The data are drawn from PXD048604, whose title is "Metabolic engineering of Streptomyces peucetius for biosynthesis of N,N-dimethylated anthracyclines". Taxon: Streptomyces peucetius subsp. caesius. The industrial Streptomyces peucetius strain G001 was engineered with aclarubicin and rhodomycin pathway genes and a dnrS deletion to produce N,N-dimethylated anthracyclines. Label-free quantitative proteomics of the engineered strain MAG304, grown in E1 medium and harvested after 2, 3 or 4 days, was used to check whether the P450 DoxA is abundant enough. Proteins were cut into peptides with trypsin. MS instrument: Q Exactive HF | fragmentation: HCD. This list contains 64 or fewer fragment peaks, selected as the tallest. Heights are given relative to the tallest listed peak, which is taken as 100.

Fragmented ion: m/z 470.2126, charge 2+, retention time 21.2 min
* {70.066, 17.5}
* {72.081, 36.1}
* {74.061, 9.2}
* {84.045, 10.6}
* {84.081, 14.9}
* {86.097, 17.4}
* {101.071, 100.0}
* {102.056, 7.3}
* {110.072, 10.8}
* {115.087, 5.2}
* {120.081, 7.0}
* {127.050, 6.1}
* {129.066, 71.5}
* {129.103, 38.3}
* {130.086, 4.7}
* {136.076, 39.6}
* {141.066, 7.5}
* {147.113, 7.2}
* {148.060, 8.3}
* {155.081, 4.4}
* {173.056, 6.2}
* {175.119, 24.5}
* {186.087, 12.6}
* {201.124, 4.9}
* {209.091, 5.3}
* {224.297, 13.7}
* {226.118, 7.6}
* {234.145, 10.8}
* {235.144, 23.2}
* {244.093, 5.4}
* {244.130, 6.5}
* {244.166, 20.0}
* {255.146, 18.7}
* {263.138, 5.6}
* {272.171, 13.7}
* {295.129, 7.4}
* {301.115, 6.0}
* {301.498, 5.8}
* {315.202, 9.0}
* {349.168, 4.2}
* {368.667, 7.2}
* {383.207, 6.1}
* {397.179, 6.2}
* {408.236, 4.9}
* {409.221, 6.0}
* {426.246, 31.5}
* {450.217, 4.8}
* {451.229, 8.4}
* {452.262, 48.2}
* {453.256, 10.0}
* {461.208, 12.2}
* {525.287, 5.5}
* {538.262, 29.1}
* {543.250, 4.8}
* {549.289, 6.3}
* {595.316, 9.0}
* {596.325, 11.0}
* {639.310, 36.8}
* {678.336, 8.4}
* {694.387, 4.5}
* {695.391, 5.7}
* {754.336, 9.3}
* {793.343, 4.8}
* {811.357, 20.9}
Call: GAGDTSRFE (confident)
Chemical formula: C38H58N12O16 | Theoretical neutral mass: 938.4094 Da | Share of listed intensity explained: 41% | Bond coverage: 7 of 8 | Observed mass: 938.411 Da | Order not shown by the fragments: G1-A2
Peak labels:
Imm-T 74.061
Imm-E-H2O 84.045
a2 101.071
Imm-E 102.056
Imm-F 120.081
b2 129.066
y1 148.060
b3 186.087
int(AGD) 244.093
y2 295.129
b4 301.115
y6-H2O(2+) 368.667
y7-H2O(2+) 397.179
y3 451.229
precursor-H2O(2+) 461.208
y4 538.262
y5 639.310
y6 754.336
y7-H2O 793.343
y7 811.357